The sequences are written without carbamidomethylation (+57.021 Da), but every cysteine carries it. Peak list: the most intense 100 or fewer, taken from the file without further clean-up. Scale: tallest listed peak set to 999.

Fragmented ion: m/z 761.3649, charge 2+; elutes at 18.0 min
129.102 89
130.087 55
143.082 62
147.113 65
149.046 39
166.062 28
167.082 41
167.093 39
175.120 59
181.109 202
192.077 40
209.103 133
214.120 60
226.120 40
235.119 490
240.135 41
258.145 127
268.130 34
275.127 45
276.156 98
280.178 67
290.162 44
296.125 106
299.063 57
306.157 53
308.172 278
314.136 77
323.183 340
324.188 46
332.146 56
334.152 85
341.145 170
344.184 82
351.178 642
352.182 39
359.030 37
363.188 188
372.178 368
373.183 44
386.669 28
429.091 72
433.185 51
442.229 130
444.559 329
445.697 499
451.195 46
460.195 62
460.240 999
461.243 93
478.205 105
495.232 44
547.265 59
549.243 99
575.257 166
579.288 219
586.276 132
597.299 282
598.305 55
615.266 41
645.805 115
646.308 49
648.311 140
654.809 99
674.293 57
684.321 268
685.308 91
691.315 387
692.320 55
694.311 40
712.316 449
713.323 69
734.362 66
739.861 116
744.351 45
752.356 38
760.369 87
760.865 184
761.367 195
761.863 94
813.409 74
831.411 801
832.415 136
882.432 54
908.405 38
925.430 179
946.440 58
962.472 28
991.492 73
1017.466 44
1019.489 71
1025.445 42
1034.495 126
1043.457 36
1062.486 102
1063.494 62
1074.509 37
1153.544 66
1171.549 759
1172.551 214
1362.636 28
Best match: [+43.0058]-VAHPQDPHHPSEK
ID confidence: 0.99
Mods: carbamylation on the N-terminus
Theoretical neutral mass: 1520.7120 Da
Mass error: +2.1 ppm
Matched intensity: 74%
Bond coverage: 12 of 12
Protein match: Actin-binding LIM protein 1 (ABLIM1, O14639)
Organism: Homo sapiens
Measured neutral mass: 1520.715 Da
Matched peaks:
129.102 → y1-H2O
130.087 → y1-NH3
143.082 → b1
147.113 → y1
181.109 → int AH-CO
209.103 → int AH
214.120 → b2
226.120 → int PQ
235.119 → int HP
258.145 → y2-H2O
275.127 → int HH
276.156 → y2
296.125 → int PSE-H2O
306.157 → int AHP
314.136 → int PSE
323.183 → a3
324.188 → a3 isotope
341.145 → int PQD
351.178 → b3
352.182 → b3 isotope
363.188 → y3
372.178 → int PHH
373.183 → int PHH isotope
442.229 → y4-H2O
451.195 → int HPSE
460.240 → y4
461.243 → y4 isotope
478.205 → int HPQD
575.257 → int PQDPH
579.288 → y5-H2O
586.276 → y10++
597.299 → y5
598.305 → y5 isotope
645.805 → y11-H2O++
646.308 → y11-H2O++ isotope
654.809 → y11++
674.293 → b6-NH3
685.308 → int PHHPSE
691.315 → b6
692.320 → b6 isotope
712.316 → int PQDPHH
713.323 → int PQDPHH isotope
734.362 → y6
752.356 → precursor-H2O++
761.367 → precursor++
761.863 → precursor++ isotope
813.409 → y7-H2O
831.411 → y7
832.415 → y7 isotope
908.405 → b8-NH3
925.430 → b8
946.440 → y8
1034.495 → a9
1062.486 → b9
1063.494 → b9 isotope
1074.509 → y9
1153.544 → y10-H2O
1171.549 → y10
1172.551 → y10 isotope

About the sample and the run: The origin of the sample is Homo sapiens. Sample details: clinical group: histologically normal; time: adult; material: heart; extract: basic reversed-phase peptide fractionation; method: basic reversed-phase fractionation, LTQ Orbitrap Elite; fraction: 13. How were the ions fragmented? By HCD.